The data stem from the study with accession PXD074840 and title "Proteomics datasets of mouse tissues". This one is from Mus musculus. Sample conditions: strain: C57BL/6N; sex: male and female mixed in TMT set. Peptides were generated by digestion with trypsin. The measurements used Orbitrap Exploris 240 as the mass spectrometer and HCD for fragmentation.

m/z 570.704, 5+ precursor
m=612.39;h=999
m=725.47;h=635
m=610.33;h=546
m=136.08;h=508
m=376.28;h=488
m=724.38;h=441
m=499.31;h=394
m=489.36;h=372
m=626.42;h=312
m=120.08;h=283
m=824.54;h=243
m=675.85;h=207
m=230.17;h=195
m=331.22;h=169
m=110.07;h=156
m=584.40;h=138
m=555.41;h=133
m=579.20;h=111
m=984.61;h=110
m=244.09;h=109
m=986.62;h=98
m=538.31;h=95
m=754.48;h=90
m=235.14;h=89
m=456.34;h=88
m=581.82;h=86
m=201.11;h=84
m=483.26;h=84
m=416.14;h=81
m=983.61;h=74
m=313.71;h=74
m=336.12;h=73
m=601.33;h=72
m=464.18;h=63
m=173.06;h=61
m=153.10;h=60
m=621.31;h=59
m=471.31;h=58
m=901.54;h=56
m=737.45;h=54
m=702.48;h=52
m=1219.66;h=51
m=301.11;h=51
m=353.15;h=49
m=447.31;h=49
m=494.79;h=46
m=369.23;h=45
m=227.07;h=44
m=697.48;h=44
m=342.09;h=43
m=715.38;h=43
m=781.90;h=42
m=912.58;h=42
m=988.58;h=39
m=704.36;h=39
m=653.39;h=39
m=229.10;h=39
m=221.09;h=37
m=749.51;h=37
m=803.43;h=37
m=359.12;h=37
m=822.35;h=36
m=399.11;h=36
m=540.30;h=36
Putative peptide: (tmt)-TPALIVYGDQDPMGSSSFQHLK(tmt)
Certainty: 0.99
Modified residues: a TMT 6/10/11-plex tag on the N-terminus and a TMT 6/10/11-plex tag on K22; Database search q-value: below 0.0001; Source protein: Putative protein-lysine deacylase ABHD14B (Abhd14b, Q8VCR7); Species: Mus musculus; Observed mass: 2848.484 Da; Stretches of unproven order: P2-A3, Y7-Q10
Matched peaks:
m=612.39;h=999 (b4)
m=725.47;h=635 (b5)
m=610.33;h=546 (y9(2+))
m=136.08;h=508 (Y immonium)
m=376.28;h=488 (y1)
m=724.38;h=441 (y11(2+))
m=499.31;h=394 (b3)
m=489.36;h=372 (y2)
m=626.42;h=312 (y3)
m=120.08;h=283 (F immonium)
m=824.54;h=243 (b6)
m=675.85;h=207 (y10(2+))
m=230.17;h=195 (whole tag)
m=331.22;h=169 (b1)
m=110.07;h=156 (H immonium)
m=584.40;h=138 (a4)
m=555.41;h=133 (unassigned)
m=579.20;h=111 (unassigned)
m=984.61;h=110 (unassigned)
m=244.09;h=109 (internal-DQ)
m=986.62;h=98 (unassigned)
m=538.31;h=95 (y7(2+))
m=754.48;h=90 (y4)
m=235.14;h=89 (unassigned)
m=456.34;h=88 (unassigned)
m=581.82;h=86 (y8(2+))
m=201.11;h=84 (internal-PM-CO)
m=483.26;h=84 (y11(3+))
m=416.14;h=81 (internal-GDQD)
m=983.61;h=74 (unassigned)
m=313.71;h=74 (y3(2+))
m=336.12;h=73 (internal-YGD)
m=601.33;h=72 (y9-H2O(2+))
m=464.18;h=63 (internal-YGDQ)
m=173.06;h=61 (internal-GD)
m=153.10;h=60 (unassigned)
m=621.31;h=59 (unassigned)
m=471.31;h=58 (a3)
m=901.54;h=56 (y5)
m=737.45;h=54 (y4-NH3)
m=702.48;h=52 (unassigned)
m=1219.66;h=51 (y9)
m=301.11;h=51 (internal-GDQ)
m=353.15;h=49 (unassigned)
m=447.31;h=49 (unassigned)
m=494.79;h=46 (y6(2+))
m=369.23;h=45 (y4-NH3(2+))
m=227.07;h=44 (unassigned)
m=697.48;h=44 (a5)
m=342.09;h=43 (unassigned)
m=715.38;h=43 (y11-H2O(2+))
m=781.90;h=42 (y12(2+))
m=912.58;h=42 (unassigned)
m=988.58;h=39 (y6)
m=704.36;h=39 (unassigned)
m=653.39;h=39 (unassigned)
m=229.10;h=39 (internal-PM)
m=221.09;h=37 (internal-YG)
m=749.51;h=37 (unassigned)
m=803.43;h=37 (unassigned)
m=359.12;h=37 (internal-DQD)
m=822.35;h=36 (unassigned)
m=399.11;h=36 (unassigned)
m=540.30;h=36 (unassigned)